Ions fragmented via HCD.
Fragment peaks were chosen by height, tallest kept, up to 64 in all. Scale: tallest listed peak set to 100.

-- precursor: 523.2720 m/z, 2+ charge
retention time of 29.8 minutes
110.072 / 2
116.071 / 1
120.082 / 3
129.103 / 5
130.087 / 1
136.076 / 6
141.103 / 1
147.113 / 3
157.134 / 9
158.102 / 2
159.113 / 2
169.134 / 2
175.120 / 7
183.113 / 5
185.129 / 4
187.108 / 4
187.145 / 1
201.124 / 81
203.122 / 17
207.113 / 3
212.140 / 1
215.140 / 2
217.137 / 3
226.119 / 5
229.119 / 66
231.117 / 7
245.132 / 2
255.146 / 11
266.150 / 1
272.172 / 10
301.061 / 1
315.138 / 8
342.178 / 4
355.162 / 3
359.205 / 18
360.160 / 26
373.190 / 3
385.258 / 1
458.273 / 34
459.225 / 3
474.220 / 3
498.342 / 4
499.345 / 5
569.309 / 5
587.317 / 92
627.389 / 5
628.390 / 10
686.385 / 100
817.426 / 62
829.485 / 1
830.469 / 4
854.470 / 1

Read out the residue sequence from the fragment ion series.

Neutral mass 1044.529 Da (precursor m/z 523.2720, 2+).

y ions read from the C-terminal end; the starting point is water plus a proton (19.018):
y1 175.120: +156.102 = R
y2 272.172: +97.052 = P
y3 359.205: +87.033 = S
y4 458.273: +99.068 = V
y5 587.317: +129.044 = E
y6 686.385: +99.068 = V
y7 817.426: +131.041 = M
Interval from the last y ion to the full peptide (MH+): 228.11 = a gap that could be D + L/I, or E + V, or M + P

b series, read from the N-terminus, beginning at a proton (1.007):
b2 229.119: +228.112 = a gap that could be D + L/I, or E + V, or M + P
b3 360.160: +131.041 = M
b4 459.225: +99.065 = V

Together the steps give [228.112 Da]MVEVSPR, with each open stretch written as its mass.

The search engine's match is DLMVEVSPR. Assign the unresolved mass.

- DL: calculated 228.111, observed 228.112
Whole peptide: calculated 1044.527 Da, measured 1044.529.

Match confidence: 99%
Matched peaks: 175.12 -> y1 +R, 272.17 -> y2 +P, 359.21 -> y3 +S, 458.27 -> y4 +V, 587.32 -> y5 +E, 686.39 -> y6 +V, 817.43 -> y7 +M, 229.12 -> b2 +DL, 360.16 -> b3 +M, 459.23 -> b4 +V, 255.15 -> y2-NH3, 342.18 -> y3-NH3, 569.31 -> y5-H2O, 201.12 -> a2, 159.11 -> internal VS-CO, 187.11 -> internal VS, 203.12 -> internal MV-CO, 217.14 -> internal LM-CO, 231.12 -> internal MV, 245.13 -> internal LM